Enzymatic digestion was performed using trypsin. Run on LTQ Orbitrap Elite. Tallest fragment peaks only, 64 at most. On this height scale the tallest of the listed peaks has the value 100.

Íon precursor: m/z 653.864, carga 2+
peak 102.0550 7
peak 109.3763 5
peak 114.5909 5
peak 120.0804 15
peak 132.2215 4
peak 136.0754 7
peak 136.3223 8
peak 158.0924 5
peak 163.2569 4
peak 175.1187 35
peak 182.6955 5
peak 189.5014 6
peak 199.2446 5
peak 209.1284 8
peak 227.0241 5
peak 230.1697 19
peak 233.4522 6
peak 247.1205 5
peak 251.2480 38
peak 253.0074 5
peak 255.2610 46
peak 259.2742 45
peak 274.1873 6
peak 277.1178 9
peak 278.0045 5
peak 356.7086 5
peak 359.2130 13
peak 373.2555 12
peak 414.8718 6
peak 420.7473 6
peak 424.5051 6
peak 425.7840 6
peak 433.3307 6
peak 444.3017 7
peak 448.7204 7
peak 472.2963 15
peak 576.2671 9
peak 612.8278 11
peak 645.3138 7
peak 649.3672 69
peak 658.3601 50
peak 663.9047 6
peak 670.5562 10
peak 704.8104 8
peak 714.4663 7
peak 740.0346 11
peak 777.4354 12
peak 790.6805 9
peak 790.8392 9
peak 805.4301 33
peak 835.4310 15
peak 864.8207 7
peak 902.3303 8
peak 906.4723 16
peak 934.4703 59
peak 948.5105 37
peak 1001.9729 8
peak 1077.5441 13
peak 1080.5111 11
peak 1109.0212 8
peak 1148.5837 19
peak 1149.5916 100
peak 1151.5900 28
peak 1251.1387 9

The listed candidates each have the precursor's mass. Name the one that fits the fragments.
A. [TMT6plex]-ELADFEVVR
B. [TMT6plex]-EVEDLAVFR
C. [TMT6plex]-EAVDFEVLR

A ([TMT6plex]-ELADFEVVR). b and y ion matches: 11 for A, 3 for B and 3 for C.

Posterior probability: 99%
Fragment matches: {"y5": 649.3672, "b6": 934.4703, "b4": 658.3601, "y8": 948.5105, "y1": 175.1187, "b5": 805.4301, "intact tag": 230.1697, "a6": 906.4723, "immonium F": 120.0804, "y7": 835.4310, "b2": 472.2963, "b1": 359.2130, "y3": 373.2555, "a5": 777.4354, "a2": 444.3017, "immonium E": 102.0550, "y2": 274.1873, "y1-NH3": 158.0924}